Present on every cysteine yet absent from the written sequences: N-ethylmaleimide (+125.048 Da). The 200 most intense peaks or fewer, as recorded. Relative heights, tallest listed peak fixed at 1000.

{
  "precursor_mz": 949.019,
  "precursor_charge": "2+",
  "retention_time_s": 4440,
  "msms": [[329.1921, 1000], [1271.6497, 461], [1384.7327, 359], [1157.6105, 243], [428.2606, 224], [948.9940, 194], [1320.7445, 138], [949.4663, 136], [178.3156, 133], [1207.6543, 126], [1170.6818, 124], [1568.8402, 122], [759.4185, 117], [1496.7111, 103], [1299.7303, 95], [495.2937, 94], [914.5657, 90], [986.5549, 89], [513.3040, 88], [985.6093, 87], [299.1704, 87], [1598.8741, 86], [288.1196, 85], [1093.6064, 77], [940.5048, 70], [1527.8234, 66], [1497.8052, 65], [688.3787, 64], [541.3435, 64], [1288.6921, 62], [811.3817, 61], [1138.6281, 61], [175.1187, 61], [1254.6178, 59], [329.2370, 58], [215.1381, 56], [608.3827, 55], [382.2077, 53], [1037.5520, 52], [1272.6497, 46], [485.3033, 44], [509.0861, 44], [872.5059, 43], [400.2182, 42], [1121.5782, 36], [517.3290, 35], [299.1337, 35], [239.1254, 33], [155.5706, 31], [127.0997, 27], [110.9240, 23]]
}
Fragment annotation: 175.1187 (y1 +R); 329.1921 (y3 +PG); 428.2606 (y4 +V); 541.3435 (y5 +I); 688.3787 (y6 +M[Oxidation]); 759.4185 (y7 +A); 872.5059 (y8 +I); 1157.6105 (y11 +GNN); 1271.6497 (y12 +N); 1384.7327 (y13 +L); 1497.8052 (y14 +L); 1598.8741 (y15 +T); 299.1704 (b3 +LGQ); 400.2182 (b4 +T); 513.3040 (b5 +L); 1138.6281 (b11); 1568.8402 (b15); 1093.6064 (y11-CH4SO); 1207.6543 (y12-CH4SO); 1254.6178 (y12-NH3); 382.2077 (b4-H2O); 495.2937 (b5-H2O); 608.3827 (b6-H2O); 485.3033 (a5); 940.5048 (prec-NH3^2); 215.1381 (internal TL); 1272.6497 (y12 13C)
Sequence: LGQTLLNGNNIAM[Oxidation]IVPGR
Estimated confidence: 99%
Runners-up: -
PTMs: oxidation on M13; Monoisotopic mass: 1896.0251 Da; Explained intensity: 68%; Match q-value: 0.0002

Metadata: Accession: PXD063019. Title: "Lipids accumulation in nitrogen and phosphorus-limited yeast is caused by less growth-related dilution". Species in the dataset: Yarrowia lipolytica and Rhodotorula toruloides. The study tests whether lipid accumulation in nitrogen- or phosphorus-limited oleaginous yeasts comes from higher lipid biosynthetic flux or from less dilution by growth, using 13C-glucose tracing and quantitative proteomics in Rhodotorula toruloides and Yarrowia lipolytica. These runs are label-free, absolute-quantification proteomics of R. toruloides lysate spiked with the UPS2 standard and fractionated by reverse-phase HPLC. Recorded for this sample: strain: IFO0880; material: cells; method: label-free data-dependent acquisition, Orbitrap Fusion Lumos. Enzyme used for proteolysis: trypsin. Fragment ions were generated by HCD.